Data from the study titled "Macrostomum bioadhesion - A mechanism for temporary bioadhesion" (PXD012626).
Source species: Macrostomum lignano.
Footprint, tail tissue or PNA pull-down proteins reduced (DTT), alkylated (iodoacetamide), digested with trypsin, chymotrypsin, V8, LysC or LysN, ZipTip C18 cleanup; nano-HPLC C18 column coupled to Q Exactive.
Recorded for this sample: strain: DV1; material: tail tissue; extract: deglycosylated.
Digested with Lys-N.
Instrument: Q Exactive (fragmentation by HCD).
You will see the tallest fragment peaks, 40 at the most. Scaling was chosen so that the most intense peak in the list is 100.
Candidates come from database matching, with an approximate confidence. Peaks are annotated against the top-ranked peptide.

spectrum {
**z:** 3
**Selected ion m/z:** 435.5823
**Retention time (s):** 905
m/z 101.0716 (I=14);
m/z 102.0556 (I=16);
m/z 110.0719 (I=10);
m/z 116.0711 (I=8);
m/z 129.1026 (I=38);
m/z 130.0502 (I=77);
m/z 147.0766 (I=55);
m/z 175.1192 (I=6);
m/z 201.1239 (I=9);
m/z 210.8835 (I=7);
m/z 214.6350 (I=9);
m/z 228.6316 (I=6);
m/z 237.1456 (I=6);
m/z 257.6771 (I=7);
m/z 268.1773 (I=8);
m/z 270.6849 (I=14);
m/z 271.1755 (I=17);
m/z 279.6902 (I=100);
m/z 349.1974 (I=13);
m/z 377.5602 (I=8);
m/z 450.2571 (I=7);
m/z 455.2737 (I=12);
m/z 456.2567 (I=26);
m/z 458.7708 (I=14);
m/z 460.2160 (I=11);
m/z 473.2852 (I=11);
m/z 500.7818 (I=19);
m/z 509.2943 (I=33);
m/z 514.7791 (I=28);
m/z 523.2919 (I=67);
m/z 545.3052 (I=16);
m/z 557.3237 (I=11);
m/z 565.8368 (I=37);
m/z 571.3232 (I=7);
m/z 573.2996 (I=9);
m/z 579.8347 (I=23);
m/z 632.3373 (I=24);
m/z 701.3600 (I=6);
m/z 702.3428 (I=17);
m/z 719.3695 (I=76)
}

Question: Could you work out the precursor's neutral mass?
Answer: A neutral mass of 1303.725 Da follows from (m/z − 1.00728) × 3.

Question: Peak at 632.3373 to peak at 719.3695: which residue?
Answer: The gap amounts to 87.0322; the matching residue is serine (S) at residue mass 87.0320.

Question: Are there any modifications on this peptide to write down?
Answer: No modifications to list.

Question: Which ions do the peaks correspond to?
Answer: 130.05 [y1-NH3], 719.37 [y6], 523.29 [b9++], 147.08 [y1], 514.78 [b9-NH3++], 456.26 [b4-NH3], 632.34 [y5], 579.83 [b10++], 702.34 [y6-NH3], 545.31 [y4], 102.06 [Imm-E], 458.77 [b8++], 101.07 [Imm-Q], 455.27 [b4-H2O], 473.29 [b4], 460.22 [int. SSRE], 201.12 [int. IS], 268.18 [b2-NH3], 571.32 [b10-NH3++], 450.26 [b8-NH3++], 237.15 [b4++], 701.36 [y6-H2O], 228.63 [b4-NH3++]

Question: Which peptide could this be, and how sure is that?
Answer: KRSTISSREIQ
Estimated confidence: almost certain, 99%

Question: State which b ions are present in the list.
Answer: b4, b8, b9 and b10.

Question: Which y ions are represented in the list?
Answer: y1, y4, y5 and y6.

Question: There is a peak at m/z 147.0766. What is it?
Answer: Peak m/z 147.0766 -> y1: the last residue (Q), charge 1+.

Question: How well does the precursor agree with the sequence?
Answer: +3.3 ppm, based on a calculated m/z of 435.5809.